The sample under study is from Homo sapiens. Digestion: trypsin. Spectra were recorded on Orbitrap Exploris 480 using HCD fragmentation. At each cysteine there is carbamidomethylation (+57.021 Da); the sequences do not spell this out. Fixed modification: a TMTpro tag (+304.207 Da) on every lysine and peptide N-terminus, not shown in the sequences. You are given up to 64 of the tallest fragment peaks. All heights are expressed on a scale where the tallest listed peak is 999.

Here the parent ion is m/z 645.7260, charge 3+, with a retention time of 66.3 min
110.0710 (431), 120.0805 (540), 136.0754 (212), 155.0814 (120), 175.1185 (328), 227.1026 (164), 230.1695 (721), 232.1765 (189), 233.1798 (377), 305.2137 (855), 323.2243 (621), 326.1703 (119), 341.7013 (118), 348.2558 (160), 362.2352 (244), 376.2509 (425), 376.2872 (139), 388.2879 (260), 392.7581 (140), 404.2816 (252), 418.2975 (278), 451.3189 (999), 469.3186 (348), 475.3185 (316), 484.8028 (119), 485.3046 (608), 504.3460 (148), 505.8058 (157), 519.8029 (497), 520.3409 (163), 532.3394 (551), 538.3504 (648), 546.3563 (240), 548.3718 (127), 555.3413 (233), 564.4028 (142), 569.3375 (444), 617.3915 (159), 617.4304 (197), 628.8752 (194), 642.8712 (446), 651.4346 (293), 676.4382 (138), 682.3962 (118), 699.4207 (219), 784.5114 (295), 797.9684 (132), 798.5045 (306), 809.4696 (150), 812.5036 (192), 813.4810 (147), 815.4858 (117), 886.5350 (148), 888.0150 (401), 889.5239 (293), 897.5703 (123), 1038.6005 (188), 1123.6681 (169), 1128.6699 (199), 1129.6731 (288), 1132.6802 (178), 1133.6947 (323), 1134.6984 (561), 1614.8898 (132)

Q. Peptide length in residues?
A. Residues: 11.

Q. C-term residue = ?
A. It is lysine (K).

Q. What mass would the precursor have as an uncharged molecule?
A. The calculation (m/z − 1.00728) × 3 returns 1934.156 Da.

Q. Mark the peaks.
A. 451.3189: y1 +K, 538.3504: y2 +S, 651.4346: y3 +L, 798.5045: y4 +F, 897.5703: y5 +V, 1123.6681: y7 +PE, 699.4207: b3 +RTH, 812.5036: b4 +L, 1038.6005: b6 +PE, 519.8029: b6^2+, 569.3375: b7^2+ +V, 642.8712: b8^2+ +F, 520.3409: y2-H2O, 682.3962: b3-NH3, 341.7013: b3-NH3^2+, 784.5114: a4, 326.1703: int PEV, 110.0710: imm H, 120.0805: imm F, 305.2137: whole tag

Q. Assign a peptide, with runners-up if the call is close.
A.
#1 RTHLPEVFLSK, 99%

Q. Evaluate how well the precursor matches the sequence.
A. By calculation the m/z is 645.7272, which means an error of -1.9 ppm.

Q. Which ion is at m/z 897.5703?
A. m/z 897.5703 corresponds to y5, i.e. the last 5 residues (VFLSK), charge 1+.

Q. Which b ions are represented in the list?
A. b3, b4, b6, b7 and b8.